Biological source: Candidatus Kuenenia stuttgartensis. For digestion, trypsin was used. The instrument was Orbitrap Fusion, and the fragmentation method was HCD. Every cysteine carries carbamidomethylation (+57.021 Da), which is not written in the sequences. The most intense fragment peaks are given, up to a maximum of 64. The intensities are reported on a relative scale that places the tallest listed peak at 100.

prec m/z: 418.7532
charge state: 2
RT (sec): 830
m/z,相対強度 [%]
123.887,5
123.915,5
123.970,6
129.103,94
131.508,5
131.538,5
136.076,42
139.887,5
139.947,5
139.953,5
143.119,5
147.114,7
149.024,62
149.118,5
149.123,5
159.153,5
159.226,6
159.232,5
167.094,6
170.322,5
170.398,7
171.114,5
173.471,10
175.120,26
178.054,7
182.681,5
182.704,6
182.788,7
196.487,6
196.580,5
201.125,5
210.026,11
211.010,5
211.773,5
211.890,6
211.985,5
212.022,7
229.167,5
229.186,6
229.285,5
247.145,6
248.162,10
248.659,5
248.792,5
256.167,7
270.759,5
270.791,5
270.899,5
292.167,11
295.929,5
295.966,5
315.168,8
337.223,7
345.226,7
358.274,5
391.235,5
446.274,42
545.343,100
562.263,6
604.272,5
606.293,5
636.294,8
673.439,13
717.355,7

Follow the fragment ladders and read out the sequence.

Taking the precursor at m/z 418.7532 with its charge of 2+, we get a neutral mass of 835.492 Da.

y ladder from the C-terminus, baseline water + proton = 19.018:
y1 175.120: +156.102 = R
y3 345.226: +170.106 = a gap that could be A + V, or G + L/I
y4 446.274: +101.048 = T
y5 545.343: +99.069 = V
y6 673.439: +128.096 = K
Subtracting the last y ion from MH+: 163.06 = Y

b series, read from the N-terminus, beginning at a proton (1.007):
b2 292.167: +291.160 = a gap that could be K + Y
b3 391.235: +99.068 = V

Partial sequence: YKVT(170.106 Da)R.

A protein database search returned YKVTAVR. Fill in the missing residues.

170.106: AV, 170.106 by calculation
Peptide mass: 835.492 Da (calculated).

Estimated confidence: 0.95
Peaks accounted for:
y1 +R: 175.120
y3 +AV: 345.226
y4 +T: 446.274
y5 +V: 545.343
y6 +K: 673.439
y6++: 337.223
b2 +YK: 292.167
b3 +V: 391.235
immonium Y: 136.076